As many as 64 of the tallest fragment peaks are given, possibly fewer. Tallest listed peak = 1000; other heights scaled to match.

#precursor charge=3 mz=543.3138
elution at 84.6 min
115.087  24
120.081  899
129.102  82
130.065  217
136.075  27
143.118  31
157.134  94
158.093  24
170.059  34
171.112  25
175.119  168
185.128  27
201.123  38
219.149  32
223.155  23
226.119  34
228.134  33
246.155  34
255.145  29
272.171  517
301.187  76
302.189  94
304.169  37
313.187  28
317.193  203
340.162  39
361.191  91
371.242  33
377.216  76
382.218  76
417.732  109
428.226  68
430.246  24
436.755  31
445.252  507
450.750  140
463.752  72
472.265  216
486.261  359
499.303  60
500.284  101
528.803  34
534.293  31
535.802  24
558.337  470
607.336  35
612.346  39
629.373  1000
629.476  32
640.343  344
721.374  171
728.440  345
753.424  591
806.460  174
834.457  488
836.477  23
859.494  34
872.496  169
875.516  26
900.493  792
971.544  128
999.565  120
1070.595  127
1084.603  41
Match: TIRPGDLFVALQAAR
Match confidence: firm, 99%
Chemical formula: C73H122N22O20 | Calculated mass: 1626.9206 Da | Error: -0.6 ppm | Matched intensity: 65% | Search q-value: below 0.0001 | Source protein: UDP-N-acetylmuramoyl-tripeptide--D-alanyl-D-alanine ligase (murF, A1AZK5) | Observed mass: 1626.920 Da | Order not shown by the fragments: T1-R3, P4-D6
Marked peaks: 629.37 is y6 | 120.08 is immonium F | 900.49 is b8 | 753.42 is b7 | 445.25 is y4 | 558.34 is y5 | 728.44 is y7 | 640.34 is b6 | 317.19 is y3 | 872.50 is a8 | 175.12 is y1 | 450.75 is b8++ | 1070.60 is b10 | 999.57 is b9 | 500.28 is b9++ | 157.13 is internal AL-CO | 377.22 is b7++ | 428.23 is y4-NH3 | 612.35 is y6-NH3 | 246.16 is y2 | 371.24 is b3 | 143.12 is internal VA-CO | 313.19 is internal ALQ | 185.13 is internal AL | 875.52 is y8 | 171.11 is internal VA | 535.80 is b10++ | 158.09 is y1-NH3

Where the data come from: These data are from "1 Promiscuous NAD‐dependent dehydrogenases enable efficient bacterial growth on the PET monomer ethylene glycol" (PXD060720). Organism of origin: Paracoccus denitrificans SD1. Sample conditions: material: cells. Proteins were cut into peptides with trypsin. MS instrument: Orbitrap Exploris 480 | fragmentation: HCD.